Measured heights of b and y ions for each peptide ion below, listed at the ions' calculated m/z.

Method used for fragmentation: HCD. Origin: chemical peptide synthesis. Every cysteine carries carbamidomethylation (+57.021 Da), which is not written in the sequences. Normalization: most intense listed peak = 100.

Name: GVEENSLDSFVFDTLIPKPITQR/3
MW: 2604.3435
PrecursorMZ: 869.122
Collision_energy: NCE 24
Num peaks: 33
157.097 30 b(2)
175.119 1 y(1)
286.140 19 b(3)
404.225 2 y(3)
415.182 12 b(4)
420.259 10 y(7)++
476.801 4 y(8)++
529.225 8 b(5)
583.866 4 y(10)++
614.362 8 y(5)
616.257 8 b(6)
641.380 4 y(11)++
714.914 16 y(12)++
729.341 4 b(7)
764.448 17 y(13)++
837.983 17 y(14)++
839.510 39 y(7)
844.368 3 b(8)
881.499 41 y(15)++
931.400 2 b(9)
939.012 100 y(16)++
952.594 7 y(8)
995.554 54 y(17)++
1039.070 58 y(18)++
1065.678 1 y(9)
1096.092 57 y(19)++
1152.094 11 b(21)++
1160.613 33 y(20)++
1166.726 3 y(10)
1216.123 4 b(22)++
1225.134 13 y(21)++
1281.753 2 y(11)
1428.821 3 y(12)

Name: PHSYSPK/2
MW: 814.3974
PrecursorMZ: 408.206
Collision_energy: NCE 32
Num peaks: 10
147.113 26 y(1)
235.119 98 b(2)
244.166 96 y(2)
331.198 35 y(3)
359.680 100 y(6)++
494.261 12 y(4)
572.246 19 b(5)
581.293 84 y(5)
669.299 4 b(6)
718.352 40 y(6)

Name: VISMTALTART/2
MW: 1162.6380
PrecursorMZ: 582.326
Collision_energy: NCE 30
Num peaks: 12
213.160 30 b(2)
276.167 2 y(2)
300.192 14 b(3)
347.204 5 y(3)
431.232 1 b(4)
448.251 13 y(4)
561.336 16 y(5)
632.373 22 y(6)
733.420 33 y(7)
864.461 13 y(8)
951.493 100 y(9)
1064.577 4 y(10)

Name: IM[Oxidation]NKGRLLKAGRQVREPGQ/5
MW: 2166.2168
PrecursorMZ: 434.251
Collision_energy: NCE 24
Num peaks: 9
147.076 100 y(1)
357.555 50 b(9)+++
381.234 17 b(10)+++
415.239 17 b(7)++
471.781 17 b(8)++
513.776 33 y(9)++
535.829 33 b(9)++
549.294 67 y(10)++
555.660 17 y(15)+++

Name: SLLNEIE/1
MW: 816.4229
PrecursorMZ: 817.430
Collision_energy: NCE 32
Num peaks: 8
148.060 9 y(1)
201.123 89 b(2)
261.145 31 y(2)
314.207 35 b(3)
428.250 31 b(4)
504.230 9 y(4)
557.293 100 b(5)
670.377 7 b(6)

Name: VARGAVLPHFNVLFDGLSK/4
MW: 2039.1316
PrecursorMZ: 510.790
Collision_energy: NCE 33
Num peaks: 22
147.113 11 y(1)
171.113 2 b(2)
234.145 14 y(2)
327.214 2 b(3)
333.676 2 y(6)++
347.229 5 y(3)
382.742 2 b(8)++
404.250 11 y(4)
451.272 25 b(9)++
455.272 1 b(5)
519.277 34 y(5)
524.806 19 b(10)++
546.303 1 b(15)+++
554.341 8 b(6)
581.828 100 b(11)++
631.362 52 b(12)++
666.346 48 y(6)
667.425 17 b(7)
687.904 5 b(13)++
764.478 2 b(8)
779.430 6 y(7)
901.537 5 b(9)

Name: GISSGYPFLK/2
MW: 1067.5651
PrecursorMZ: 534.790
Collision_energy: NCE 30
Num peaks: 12
147.113 10 y(1)
171.113 37 b(2)
258.145 8 b(3)
260.197 10 y(2)
406.221 2 y(7)++
407.265 3 y(3)
449.737 1 y(8)++
504.318 59 y(4)
667.381 10 y(5)
724.403 35 y(6)
811.435 26 y(7)
898.467 100 y(8)

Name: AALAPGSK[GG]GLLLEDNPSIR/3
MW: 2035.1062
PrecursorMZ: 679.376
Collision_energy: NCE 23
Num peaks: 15
143.081 2 b(2)
175.119 1 y(1)
256.166 22 b(3)
327.203 16 b(4)
586.331 4 y(5)
701.358 9 y(6)
806.936 2 y(14)++
830.400 12 y(7)
855.463 100 y(15)++
890.981 15 y(16)++
943.484 8 y(8)
947.523 4 y(17)++
980.552 2 b(10)
1056.568 2 y(9)
1093.636 3 b(11)

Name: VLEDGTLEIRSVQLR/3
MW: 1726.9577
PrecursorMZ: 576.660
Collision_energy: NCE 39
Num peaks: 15
175.119 27 y(1)
213.160 18 b(2)
288.203 3 y(2)
379.735 2 y(6)++
416.262 4 y(3)
436.277 31 y(7)++
500.799 5 y(8)++
515.330 3 y(4)
557.341 8 y(9)++
602.362 15 y(5)
607.864 4 y(10)++
636.375 100 y(11)++
693.889 43 y(12)++
758.410 87 y(13)++
814.952 28 y(14)++

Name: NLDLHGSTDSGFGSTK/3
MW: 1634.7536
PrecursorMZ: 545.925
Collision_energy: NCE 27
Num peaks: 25
147.113 3 y(1)
228.134 12 b(2)
248.160 4 y(2)
270.145 6 y(5)++
298.656 1 y(6)++
335.193 3 y(3)
342.172 6 y(7)++
343.161 3 b(3)
392.214 24 y(4)
399.685 1 y(8)++
477.220 3 b(9)++
539.282 17 y(5)
590.765 29 y(12)++
596.304 26 y(6)
647.307 14 y(13)++
683.336 27 y(7)
704.821 100 y(14)++
737.358 2 b(7)
761.363 30 y(15)++
798.363 13 y(8)
899.411 5 y(9)
953.432 4 b(9)
986.443 4 y(10)
1043.464 15 y(11)
1097.486 1 b(11)

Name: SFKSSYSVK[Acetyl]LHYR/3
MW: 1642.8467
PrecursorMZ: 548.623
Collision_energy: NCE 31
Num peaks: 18
175.119 28 y(1)
235.108 12 b(2)
238.124 8 y(3)++
338.182 36 y(2)
379.719 8 y(5)++
429.253 7 y(6)++
472.769 20 y(7)++
475.241 69 y(3)
554.301 25 y(8)++
588.325 74 y(4)
597.817 35 y(9)++
641.333 100 y(10)++
705.380 94 y(11)++
758.431 74 y(5)
787.362 11 b(7)
857.499 23 y(6)
944.531 41 y(7)
1107.595 10 y(8)

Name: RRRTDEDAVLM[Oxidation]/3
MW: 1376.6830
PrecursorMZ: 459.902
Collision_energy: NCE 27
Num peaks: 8
166.053 58 y(1)
279.137 23 y(2)
343.196 8 b(5)++
407.718 3 b(6)++
465.231 18 b(7)++
500.750 30 b(8)++
550.284 100 b(9)++
606.826 82 b(10)++

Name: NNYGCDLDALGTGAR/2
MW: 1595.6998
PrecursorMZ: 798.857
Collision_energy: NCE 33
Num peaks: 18
175.119 14 y(1)
229.093 86 b(2)
303.178 12 y(3)
392.156 26 b(3)
404.225 8 y(4)
449.178 5 b(4)
461.247 56 y(5)
574.331 29 y(6)
574.772 2 y(11)++
645.368 59 y(7)
684.814 3 y(13)++
724.236 2 b(6)
760.395 49 y(8)
873.479 28 y(9)
988.506 36 y(10)
1148.536 27 y(11)
1205.558 100 y(12)
1368.621 31 y(13)